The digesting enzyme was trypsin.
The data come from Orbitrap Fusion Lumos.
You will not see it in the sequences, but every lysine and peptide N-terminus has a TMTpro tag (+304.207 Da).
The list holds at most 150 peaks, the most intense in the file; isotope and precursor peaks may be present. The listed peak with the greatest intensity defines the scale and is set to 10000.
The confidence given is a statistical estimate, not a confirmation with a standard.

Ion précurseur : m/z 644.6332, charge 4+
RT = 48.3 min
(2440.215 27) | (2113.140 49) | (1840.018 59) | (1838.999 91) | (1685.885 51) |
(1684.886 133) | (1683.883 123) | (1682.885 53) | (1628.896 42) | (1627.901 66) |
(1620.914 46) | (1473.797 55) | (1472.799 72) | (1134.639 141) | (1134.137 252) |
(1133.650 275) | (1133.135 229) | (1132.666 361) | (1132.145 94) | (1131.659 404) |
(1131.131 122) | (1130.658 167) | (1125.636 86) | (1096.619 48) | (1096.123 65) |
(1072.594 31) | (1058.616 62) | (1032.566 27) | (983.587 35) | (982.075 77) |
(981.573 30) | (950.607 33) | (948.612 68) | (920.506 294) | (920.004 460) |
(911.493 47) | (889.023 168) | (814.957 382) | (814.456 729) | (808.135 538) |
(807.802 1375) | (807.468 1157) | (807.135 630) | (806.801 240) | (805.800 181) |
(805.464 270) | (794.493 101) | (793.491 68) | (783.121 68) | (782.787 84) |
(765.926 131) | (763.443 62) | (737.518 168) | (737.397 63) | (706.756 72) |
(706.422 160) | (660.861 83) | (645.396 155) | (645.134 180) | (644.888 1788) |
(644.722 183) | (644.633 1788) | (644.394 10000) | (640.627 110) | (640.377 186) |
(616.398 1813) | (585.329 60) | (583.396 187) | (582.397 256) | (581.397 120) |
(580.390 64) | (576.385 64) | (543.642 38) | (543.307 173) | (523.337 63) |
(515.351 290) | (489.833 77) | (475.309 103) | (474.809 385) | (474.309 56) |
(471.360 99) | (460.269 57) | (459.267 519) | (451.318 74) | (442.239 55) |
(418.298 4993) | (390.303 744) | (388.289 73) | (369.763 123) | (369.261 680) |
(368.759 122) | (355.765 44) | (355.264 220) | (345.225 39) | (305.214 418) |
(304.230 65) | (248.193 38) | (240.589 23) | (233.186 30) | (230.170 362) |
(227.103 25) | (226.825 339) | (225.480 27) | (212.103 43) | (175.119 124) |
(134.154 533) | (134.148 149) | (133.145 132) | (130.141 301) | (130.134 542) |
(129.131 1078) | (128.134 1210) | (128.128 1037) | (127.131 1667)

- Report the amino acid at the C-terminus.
  R, arginine.

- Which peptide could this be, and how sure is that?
  KPNPPIKNEADNGLR
Estimated probability: 99%

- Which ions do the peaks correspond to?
  175.119 y1, 345.225 y3, 459.267 y4, 660.861 y9++, 765.926 y11++, 1627.901 y12, 814.456 y12++, 543.307 y12+++, 1838.999 y14, 920.004 y14++, 737.518 b1, 369.261 b1++, 948.612 b3, 474.809 b3++, 523.337 b4++, 706.422 b11+++, 763.443 b13+++, 442.239 y4-NH3, 911.493 y14-NH3++, 640.377 precursor-NH3++++, 644.633 precursor++++, 983.587 int PPIKNE, 305.214 intact tag, 127.131 reporter, 128.128 reporter, 128.134 reporter, 129.131 reporter, 130.134 reporter, 130.141 reporter, 133.145 reporter, 134.148 reporter, 134.154 reporter, 369.763 b1++ isotope, 460.269 y4 isotope, 475.309 b3++ isotope, 543.642 y12+++ isotope, 640.627 precursor-NH3++++ isotope, 644.888 precursor++++ isotope, 645.134 precursor++++ 2nd isotope, 706.756 b11+++ isotope, 814.957 y12++ isotope, 920.506 y14++ isotope, 1628.896 y12 isotope

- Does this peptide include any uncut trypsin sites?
  Missed cleavages: 1; C-terminal to K7.

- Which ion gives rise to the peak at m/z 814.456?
  The peak at m/z 814.456 is the ion y12++, which here means the last 12 residues (PPIKNEADNGLR), charge 2+.

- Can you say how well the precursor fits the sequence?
  Against the calculated m/z of 644.6339, the error is -1.0 ppm.

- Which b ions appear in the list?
  b1, b3, b4, b11 and b13.